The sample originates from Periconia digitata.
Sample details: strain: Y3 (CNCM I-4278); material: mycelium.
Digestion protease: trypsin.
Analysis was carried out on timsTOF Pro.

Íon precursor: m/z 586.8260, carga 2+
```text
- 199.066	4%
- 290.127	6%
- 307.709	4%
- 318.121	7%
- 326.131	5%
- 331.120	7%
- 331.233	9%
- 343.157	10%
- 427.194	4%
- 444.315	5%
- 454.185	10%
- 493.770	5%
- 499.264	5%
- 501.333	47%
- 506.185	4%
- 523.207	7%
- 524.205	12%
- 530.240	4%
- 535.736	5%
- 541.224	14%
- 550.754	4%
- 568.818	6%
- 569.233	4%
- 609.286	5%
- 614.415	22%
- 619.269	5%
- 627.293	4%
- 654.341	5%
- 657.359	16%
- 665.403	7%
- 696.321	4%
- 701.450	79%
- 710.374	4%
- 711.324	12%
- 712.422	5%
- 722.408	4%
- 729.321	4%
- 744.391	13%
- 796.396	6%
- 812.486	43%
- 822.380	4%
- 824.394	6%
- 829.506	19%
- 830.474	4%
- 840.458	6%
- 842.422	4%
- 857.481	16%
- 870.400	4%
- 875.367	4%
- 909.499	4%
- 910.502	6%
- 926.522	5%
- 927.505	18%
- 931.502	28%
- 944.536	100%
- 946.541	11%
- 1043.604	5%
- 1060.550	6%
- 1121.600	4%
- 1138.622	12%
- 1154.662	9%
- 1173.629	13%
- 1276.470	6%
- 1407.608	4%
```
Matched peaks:
944.54 → y9
701.45 → y7
501.33 → y5
812.49 → y8-NH3
614.42 → y6
829.51 → y8
927.51 → y9-NH3
541.22 → b5-H2O
711.32 → b7-H2O
454.19 → b4-H2O
343.16 → int VDQ
331.23 → y3
331.12 → int DQS
824.39 → b8-H2O
444.32 → y4
1043.60 → y10
926.52 → y9-H2O
326.13 → b3-H2O
842.42 → b8
307.71 → y6 2+
Potential peptides: {"EVDQSLGLLAK": 0.99}
Chemical formula: C51H89N13O18 | Precursor error: -6.3 ppm | Matched intensity: 58% | Bond coverage: 8 of 10 | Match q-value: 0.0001 | Neutral mass: 1171.637 Da | Order not fixed by the main ion series: L9-K11